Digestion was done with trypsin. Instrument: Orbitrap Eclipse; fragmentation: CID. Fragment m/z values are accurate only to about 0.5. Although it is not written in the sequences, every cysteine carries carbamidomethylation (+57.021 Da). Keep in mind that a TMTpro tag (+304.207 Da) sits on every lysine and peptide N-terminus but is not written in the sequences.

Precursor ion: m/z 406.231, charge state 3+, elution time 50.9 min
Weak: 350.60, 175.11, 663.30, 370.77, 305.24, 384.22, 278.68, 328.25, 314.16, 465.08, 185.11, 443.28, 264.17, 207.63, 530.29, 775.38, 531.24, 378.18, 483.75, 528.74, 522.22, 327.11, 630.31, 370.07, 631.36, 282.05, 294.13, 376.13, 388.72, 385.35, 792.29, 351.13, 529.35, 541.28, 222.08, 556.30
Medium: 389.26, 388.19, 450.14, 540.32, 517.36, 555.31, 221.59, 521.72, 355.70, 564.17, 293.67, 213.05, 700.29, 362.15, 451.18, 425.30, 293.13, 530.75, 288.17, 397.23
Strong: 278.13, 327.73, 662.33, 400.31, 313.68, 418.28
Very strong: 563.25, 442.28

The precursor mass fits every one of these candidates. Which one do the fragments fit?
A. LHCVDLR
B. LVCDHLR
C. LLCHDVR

B, i.e. LVCDHLR.

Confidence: 0.95
Assigned peaks:
175.11	y1 +R
288.17	y2 +L
425.30	y3 +H
540.32	y4 +D
700.29	y5 +C
350.60	y5^2+
418.28	b1 +L
517.36	b2 +V
792.29	b4 +CD
521.72	b6^2+ +HL
541.28	y4 iso1